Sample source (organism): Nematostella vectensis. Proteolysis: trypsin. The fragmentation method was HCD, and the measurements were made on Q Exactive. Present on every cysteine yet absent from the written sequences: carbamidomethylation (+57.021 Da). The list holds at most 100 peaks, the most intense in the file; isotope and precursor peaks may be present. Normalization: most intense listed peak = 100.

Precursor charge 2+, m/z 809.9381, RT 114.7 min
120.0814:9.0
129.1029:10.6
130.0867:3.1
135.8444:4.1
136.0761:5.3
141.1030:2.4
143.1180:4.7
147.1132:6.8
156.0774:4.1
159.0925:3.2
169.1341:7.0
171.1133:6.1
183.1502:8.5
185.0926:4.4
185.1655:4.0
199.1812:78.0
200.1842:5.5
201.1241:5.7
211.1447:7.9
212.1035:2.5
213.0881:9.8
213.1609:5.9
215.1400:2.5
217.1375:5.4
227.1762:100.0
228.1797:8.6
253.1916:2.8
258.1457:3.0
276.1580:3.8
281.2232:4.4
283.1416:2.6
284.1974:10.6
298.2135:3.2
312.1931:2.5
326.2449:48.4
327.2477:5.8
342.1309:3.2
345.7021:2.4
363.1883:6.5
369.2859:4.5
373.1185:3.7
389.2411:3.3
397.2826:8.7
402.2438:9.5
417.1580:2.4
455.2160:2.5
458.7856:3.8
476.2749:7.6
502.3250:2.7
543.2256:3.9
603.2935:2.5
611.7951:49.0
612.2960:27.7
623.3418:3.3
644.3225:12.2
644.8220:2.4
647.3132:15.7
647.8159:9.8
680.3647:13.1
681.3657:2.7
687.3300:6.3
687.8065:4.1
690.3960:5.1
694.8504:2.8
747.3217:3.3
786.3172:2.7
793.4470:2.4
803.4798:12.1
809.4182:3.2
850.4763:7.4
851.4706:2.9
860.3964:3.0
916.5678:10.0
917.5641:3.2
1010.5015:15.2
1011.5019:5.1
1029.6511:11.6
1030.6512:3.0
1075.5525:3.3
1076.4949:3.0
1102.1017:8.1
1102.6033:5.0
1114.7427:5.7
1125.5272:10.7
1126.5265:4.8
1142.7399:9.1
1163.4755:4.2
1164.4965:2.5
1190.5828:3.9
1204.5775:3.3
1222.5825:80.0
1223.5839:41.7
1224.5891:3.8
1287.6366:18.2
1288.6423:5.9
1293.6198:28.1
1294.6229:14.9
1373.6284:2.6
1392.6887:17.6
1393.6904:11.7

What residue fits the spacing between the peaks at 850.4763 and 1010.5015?
Gap of 160.0252 observed, consistent with residue mass 160.0306 for cysteine (C) with carbamidomethylation.

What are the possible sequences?
#1 LIVAPDCGLGFLSEK (0.99)

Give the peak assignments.
120.0814 = imm(F), 129.1029 = y1-H2O, 130.0867 = y1-NH3, 143.1180 = internal-VA-CO, 147.1132 = y1, 171.1133 = internal-VA, 185.0926 = internal-PD-CO, 185.1655 = internal-IV-CO, 199.1812 = a2, 200.1842 = a2 13C, 201.1241 = internal-LS, 213.0881 = internal-PD, 213.1609 = internal-IV, 227.1762 = b2, 228.1797 = b2 13C, 258.1457 = y2-H2O, 276.1580 = y2, 284.1974 = internal-IVA, 326.2449 = b3, 327.2477 = b3 13C, 363.1883 = y3, 369.2859 = a4, 373.1185 = internal-PDC, 397.2826 = b4, 476.2749 = y4, 543.2256 = internal-PDCGL, 611.7951 = y11(2+), 612.2960 = y11(2+) 13C, 623.3418 = y5, 647.3132 = y12(2+), 647.8159 = y12(2+) 13C, 680.3647 = y6, 681.3657 = y6 13C, 793.4470 = y7, 850.4763 = y8, 1010.5015 = y9, 1011.5019 = y9 13C, 1125.5272 = y10, 1126.5265 = y10 13C, 1204.5775 = y11-H2O, 1222.5825 = y11, 1223.5839 = y11 13C, 1224.5891 = y11 13C2, 1293.6198 = y12, 1294.6229 = y12 13C, 1392.6887 = y13, 1393.6904 = y13 13C

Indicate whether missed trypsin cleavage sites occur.
Zero missed sites.

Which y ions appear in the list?
y1, y2, y3, y4, y5, y6, y7, y8, y9, y10, y11, y12 and y13.

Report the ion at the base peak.
m/z 227.1762 is due to b2, that is, the first 2 residues (LI), charge 1+.